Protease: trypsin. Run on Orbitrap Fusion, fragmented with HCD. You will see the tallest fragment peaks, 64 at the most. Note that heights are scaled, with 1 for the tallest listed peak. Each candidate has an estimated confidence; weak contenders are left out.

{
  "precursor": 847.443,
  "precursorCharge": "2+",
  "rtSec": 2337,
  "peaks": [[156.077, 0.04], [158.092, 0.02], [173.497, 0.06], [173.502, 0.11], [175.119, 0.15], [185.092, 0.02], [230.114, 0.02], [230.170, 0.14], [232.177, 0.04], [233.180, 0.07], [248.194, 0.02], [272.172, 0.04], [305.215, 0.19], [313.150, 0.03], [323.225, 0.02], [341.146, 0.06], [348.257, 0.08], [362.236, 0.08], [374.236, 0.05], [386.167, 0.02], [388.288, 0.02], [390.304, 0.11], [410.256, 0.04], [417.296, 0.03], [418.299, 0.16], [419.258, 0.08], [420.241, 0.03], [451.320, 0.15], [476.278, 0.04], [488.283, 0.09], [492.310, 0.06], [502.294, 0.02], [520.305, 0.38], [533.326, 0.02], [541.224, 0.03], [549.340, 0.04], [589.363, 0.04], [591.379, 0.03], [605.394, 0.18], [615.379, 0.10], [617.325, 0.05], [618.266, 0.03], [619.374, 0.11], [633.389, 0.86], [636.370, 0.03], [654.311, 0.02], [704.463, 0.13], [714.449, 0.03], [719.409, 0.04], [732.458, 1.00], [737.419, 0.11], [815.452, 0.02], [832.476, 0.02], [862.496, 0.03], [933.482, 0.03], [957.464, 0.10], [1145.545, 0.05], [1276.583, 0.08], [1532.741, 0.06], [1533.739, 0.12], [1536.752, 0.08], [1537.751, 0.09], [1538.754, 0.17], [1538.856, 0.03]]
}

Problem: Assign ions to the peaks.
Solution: {"y1-NH3": 158.092, "y1": 175.119, "tag ion": 305.215, "a1": 390.304, "b1": 418.299, "y4": 488.283, "b2": 549.340, "y5": 617.325, "b3": 636.370, "b4-H2O": 719.409, "b4": 737.419, "y9": 957.464, "y11": 1145.545, "y12": 1276.583}

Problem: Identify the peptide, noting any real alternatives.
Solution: [+304.2071]-IMSTPGGEEAIER, 0.99